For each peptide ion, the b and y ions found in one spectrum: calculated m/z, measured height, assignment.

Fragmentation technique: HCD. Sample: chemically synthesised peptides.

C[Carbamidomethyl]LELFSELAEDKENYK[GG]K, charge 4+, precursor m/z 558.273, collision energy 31
147.113	60	y1
274.122	90	b2
389.251	60	y2
403.165	270	b3
413.539	10	y9³⁺
451.233	20	y10³⁺
462.251	60	y6²⁺
516.249	210	b4
519.764	160	y7²⁺
552.314	40	y3
584.286	230	y8²⁺
619.804	999	y9²⁺
663.317	100	b5
666.357	60	y4
676.346	450	y10²⁺
740.868	110	y11²⁺
750.349	40	b6
784.384	150	y12²⁺
795.400	80	y5
857.918	20	y13²⁺
879.392	70	b7
923.495	30	y6
1038.521	40	y7
1167.564	20	y8

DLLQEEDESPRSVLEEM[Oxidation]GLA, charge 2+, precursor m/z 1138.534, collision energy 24
229.118	320	b2
260.160	80	y3
342.202	320	b3
407.196	340	y4
470.261	240	b4
536.238	410	y5
599.304	360	b5
665.281	290	y6
728.346	180	b6
778.365	340	y7
843.373	200	b7
935.439	200	b16²⁺
964.466	70	y9
967.936	410	y17²⁺
972.416	340	b8
1008.957	320	b17²⁺
1024.478	280	y18²⁺
1037.468	889	b18²⁺
1059.448	420	b9
1094.010	999	b19²⁺
1120.567	420	y10
1217.620	769	y11
1304.651	370	y12
1312.602	110	b11
1498.702	150	b13

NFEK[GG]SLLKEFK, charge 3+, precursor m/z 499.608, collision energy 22
147.113	20	y1
262.119	180	b2
276.163	10	y4²⁺
294.181	150	y2
332.705	10	y5²⁺
391.161	30	b3
423.224	10	y3
432.763	60	y7²⁺
551.319	30	y4
553.832	190	y8²⁺
602.322	100	b9²⁺
618.353	999	y9²⁺
664.403	30	y5
691.888	420	y10²⁺

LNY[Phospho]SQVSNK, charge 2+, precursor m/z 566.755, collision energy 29
147.113	150	y1
228.134	400	b2
261.156	160	y2
348.188	679	y3
447.256	270	y4
471.164	320	b3
510.213	440	y8²⁺
575.315	130	y5
662.347	529	y6
686.255	140	b5
785.323	140	b6
872.355	20	b7
905.376	999	y7
986.398	30	b8
1019.419	709	y8

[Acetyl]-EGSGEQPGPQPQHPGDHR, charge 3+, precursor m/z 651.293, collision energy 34
175.119	140	y1
229.082	140	b2
291.143	30	y5²⁺
312.178	999	y2
316.114	120	b3
359.673	30	y6²⁺
373.135	70	b4
472.228	220	y8²⁺
484.226	10	y4
502.178	70	b5
581.279	350	y5
584.784	120	y10²⁺
613.295	160	y11²⁺
661.821	909	y12²⁺
718.338	140	y6
725.850	10	y13²⁺
818.882	50	y15²⁺
846.397	20	y7
890.909	50	y17²⁺
943.449	360	y8
1071.508	10	y9
1168.561	20	y10
1225.582	20	y11
1322.635	20	y12

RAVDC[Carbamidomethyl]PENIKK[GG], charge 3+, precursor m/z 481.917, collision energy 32
221.624	20	b4²⁺
228.146	20	b2
261.156	80	y1
301.639	50	b5²⁺
327.214	120	b3
350.166	20	b6²⁺
389.251	170	y2
414.687	20	b7²⁺
421.740	80	y6²⁺
442.241	939	b4
471.709	10	b8²⁺
502.335	100	y3
528.251	10	b9²⁺
602.271	999	b5
616.378	180	y4
745.420	60	y5
828.367	100	b7
842.473	80	y6
942.410	80	b8
1055.494	60	b9

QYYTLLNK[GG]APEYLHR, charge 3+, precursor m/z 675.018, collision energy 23
175.119	50	y1
292.129	130	b2
312.178	60	y2
407.714	360	y6²⁺
425.262	40	y3
443.233	80	y7²⁺
455.193	50	b3
564.301	80	y8²⁺
588.325	80	y4
605.317	30	b9²⁺
621.323	270	y9²⁺
677.865	430	y10²⁺
717.368	50	y5
734.407	260	y11²⁺
782.408	30	b6
784.931	380	y12²⁺
814.421	999	y6
866.462	569	y13²⁺
885.458	160	y7
896.451	40	b7
947.994	70	y14²⁺
1209.626	30	b9

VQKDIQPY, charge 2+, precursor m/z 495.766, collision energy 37
182.081	150	y1
228.134	160	b2
279.134	999	y2
356.229	20	b3
471.256	140	b4
584.340	70	b5
712.399	50	b6
763.398	30	y6

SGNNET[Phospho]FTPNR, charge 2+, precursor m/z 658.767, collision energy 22
175.119	40	y1
259.104	50	b3
373.147	60	b4
386.215	999	y3
487.262	460	y4
502.189	130	b5
586.740	100	y9²⁺
634.331	150	y5
815.345	240	y6
931.319	150	b8
944.387	130	y7
1058.430	110	y8

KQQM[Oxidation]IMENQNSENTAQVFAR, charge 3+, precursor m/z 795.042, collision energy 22
246.156	666	y2
393.224	999	y3
492.293	666	y4
574.265	666	b9²⁺
620.352	666	y5
631.287	666	b10²⁺
645.339	333	b5
674.803	666	b11²⁺
691.389	666	y6
739.324	666	b12²⁺
739.853	333	y13²⁺
776.379	666	b6
792.436	333	y7
796.346	333	b13²⁺
846.869	333	b14²⁺
906.479	999	y8
995.951	333	b17²⁺
1035.522	333	y9
1063.983	333	y18²⁺
1122.554	666	y10
1128.013	999	y19²⁺
1236.597	333	y11